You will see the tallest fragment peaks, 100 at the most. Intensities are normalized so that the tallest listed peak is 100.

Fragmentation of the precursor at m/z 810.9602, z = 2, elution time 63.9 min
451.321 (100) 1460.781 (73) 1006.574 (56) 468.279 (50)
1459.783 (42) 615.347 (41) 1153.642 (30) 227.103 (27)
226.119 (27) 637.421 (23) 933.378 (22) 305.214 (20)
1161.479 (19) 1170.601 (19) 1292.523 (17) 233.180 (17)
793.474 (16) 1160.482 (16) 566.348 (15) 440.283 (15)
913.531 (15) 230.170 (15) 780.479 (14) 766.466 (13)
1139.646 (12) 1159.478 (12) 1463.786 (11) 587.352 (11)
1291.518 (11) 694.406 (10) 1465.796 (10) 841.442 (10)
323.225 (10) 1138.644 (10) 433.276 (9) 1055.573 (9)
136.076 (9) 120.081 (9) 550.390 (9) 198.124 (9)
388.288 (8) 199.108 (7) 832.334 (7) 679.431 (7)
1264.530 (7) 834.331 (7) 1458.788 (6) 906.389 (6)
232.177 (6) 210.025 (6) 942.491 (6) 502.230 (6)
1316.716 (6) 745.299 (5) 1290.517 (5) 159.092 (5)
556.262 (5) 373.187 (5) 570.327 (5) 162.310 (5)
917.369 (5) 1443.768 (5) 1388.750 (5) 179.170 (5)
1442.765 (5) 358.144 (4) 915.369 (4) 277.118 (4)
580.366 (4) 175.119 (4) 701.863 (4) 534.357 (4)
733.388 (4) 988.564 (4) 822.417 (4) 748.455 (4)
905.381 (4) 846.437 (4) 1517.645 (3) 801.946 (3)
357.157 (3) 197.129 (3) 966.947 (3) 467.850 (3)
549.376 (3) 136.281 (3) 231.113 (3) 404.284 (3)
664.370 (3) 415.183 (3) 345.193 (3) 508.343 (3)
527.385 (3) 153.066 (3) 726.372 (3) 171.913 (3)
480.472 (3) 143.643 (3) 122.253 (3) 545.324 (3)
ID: [TMTpro]-YFPETLDK[TMTpro] (prob. 99%)
Modifications: a TMTpro tag on the N-terminus and a TMTpro tag on K8 | Molecular formula: C64[13C]14H119N11[15N]4O21 | Calculated monoisotopic mass: 1619.9056 Da | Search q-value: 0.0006 | Organism: Mus musculus
Annotated peaks: {"y1+ +K[TMTpro]": 451.321, "y2+ +D": 566.348, "y3+ +L": 679.431, "y4+ +T": 780.479, "y6+ +PE": 1006.574, "y7+ +F": 1153.642, "b1+ +[TMTpro]-Y": 468.279, "b2+ +F": 615.347, "b4+ +PE": 841.442, "b5+ +T": 942.491, "b6+ +L": 1055.573, "b7+ +D": 1170.601, "y6-H2O+": 988.564, "a1+": 440.283, "a2+": 587.352, "int(PETLD)": 556.262, "imm F": 120.081, "imm Y": 136.076, "intact tag": 305.214}

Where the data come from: The biological material was derived from Mus musculus. Experimental condition: extract: streptavidin-enriched biotinylated proteins; fraction: fraction 6. The digesting enzyme was trypsin. For these spectra the fragmentation method was HCD.